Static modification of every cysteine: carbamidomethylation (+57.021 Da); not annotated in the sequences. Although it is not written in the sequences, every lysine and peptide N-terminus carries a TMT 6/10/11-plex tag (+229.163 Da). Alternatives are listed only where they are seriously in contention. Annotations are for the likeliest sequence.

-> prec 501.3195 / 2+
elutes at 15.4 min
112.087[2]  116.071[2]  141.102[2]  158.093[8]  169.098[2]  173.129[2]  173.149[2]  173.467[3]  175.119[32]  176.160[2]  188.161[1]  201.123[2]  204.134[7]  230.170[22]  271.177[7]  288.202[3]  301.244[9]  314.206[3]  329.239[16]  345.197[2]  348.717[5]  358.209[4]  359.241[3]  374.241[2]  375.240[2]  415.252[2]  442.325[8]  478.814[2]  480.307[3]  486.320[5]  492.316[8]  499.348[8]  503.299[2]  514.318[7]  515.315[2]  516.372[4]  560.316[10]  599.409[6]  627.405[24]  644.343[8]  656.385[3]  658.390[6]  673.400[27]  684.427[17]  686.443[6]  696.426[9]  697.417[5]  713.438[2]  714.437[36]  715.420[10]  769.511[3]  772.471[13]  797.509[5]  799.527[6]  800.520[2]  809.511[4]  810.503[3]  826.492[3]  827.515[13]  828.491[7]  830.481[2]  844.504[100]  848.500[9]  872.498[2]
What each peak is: 175.12 y1, 288.20 y2, 375.24 y3, 503.30 y4, 560.32 y5, 673.40 y6, 329.24 b1, 442.33 b2, 499.35 b3, 627.41 b4, 714.44 b5, 827.52 b6, 158.09 y1-NH3, 271.18 y2-NH3, 358.21 y3-NH3, 696.43 b5-H2O, 697.42 b5-NH3, 809.51 b6-H2O, 810.50 b6-NH3, 301.24 a1, 599.41 a4, 686.44 a5, 799.53 a6, 492.32 p-H2O++, 173.13 int(SL-CO), 201.12 int(SL), 112.09 Imm-R-NH3, 230.17 whole tag
Peptide call: VLGQSLR
Probability correct: 99%
Alternative assignments: nothing close
Modifications: only the fixed ones | Formula: C41[13C]4H81N12[15N]O12 | Calculated monoisotopic mass: 1000.6232 Da | Protein: Hexosyltransferase (CHLRE_10g422450v5, A0A2K3D996) | Residues: 50-56

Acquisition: Derived from Chlamydomonas reinhardtii. Recorded for this sample: material: extracellular vesicles from culture medium. For digestion, trypsin was used. Instrument: Orbitrap Fusion (fragmentation by HCD).